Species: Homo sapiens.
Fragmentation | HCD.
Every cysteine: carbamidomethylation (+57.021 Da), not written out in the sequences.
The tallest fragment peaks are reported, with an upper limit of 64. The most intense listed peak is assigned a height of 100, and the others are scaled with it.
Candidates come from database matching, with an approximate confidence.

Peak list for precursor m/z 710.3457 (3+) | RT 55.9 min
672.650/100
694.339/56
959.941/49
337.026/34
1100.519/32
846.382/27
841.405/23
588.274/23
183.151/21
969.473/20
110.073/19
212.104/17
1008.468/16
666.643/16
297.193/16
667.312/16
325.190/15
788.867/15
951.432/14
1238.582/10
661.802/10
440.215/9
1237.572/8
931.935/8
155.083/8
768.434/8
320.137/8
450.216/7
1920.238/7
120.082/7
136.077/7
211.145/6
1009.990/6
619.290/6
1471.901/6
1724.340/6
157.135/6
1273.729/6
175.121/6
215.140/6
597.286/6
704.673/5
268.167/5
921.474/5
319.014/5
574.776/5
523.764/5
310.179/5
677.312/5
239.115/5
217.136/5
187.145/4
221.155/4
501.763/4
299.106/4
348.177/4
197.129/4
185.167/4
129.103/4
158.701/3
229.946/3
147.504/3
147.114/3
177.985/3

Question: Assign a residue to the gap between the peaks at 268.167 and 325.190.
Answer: The separation is 57.023, consistent with glycine (G) at residue mass 57.021.

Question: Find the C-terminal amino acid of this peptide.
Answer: It is arginine (R).

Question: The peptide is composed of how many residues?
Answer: 19 amino acid residues.

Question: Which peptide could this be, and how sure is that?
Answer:
  LPGGIDTHTHMQFPFMGSR 99%

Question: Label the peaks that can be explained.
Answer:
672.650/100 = y18^3
694.339/56 = y6
959.941/49 = y17^2
337.026/34 = ?
1100.519/32 = y9
846.382/27 = y14^2
841.405/23 = y7
588.274/23 = ?
183.151/21 = a2
969.473/20 = y8
110.073/19 = Imm-H
212.104/17 = internal PGG
1008.468/16 = y18^2
666.643/16 = ?
297.193/16 = a4
667.312/16 = ?
325.190/15 = b4
788.867/15 = y13^2
951.432/14 = y17-NH3^2
1238.582/10 = y10 13C
661.802/10 = ?
440.215/9 = internal PGGID
1237.572/8 = y10
931.935/8 = ?
155.083/8 = internal PG
768.434/8 = ?
320.137/8 = ?
450.216/7 = y4
1920.238/7 = ?
120.082/7 = Imm-F
136.077/7 = ?
211.145/6 = b2
1009.990/6 = ?
619.290/6 = y10^2
1471.901/6 = ?
1724.340/6 = ?
157.135/6 = ?
1273.729/6 = ?
175.121/6 = y1
215.140/6 = ?
597.286/6 = y5
704.673/5 = prec-NH3^3
268.167/5 = b3
921.474/5 = ?
319.014/5 = ?
574.776/5 = ?
523.764/5 = ?
310.179/5 = ?
677.312/5 = y6-NH3
239.115/5 = internal TH
217.136/5 = ?
187.145/4 = ?
221.155/4 = ?
501.763/4 = ?
299.106/4 = ?
348.177/4 = ?
197.129/4 = ?
185.167/4 = ?
129.103/4 = ?
158.701/3 = ?
229.946/3 = ?
147.504/3 = ?
147.114/3 = ?
177.985/3 = ?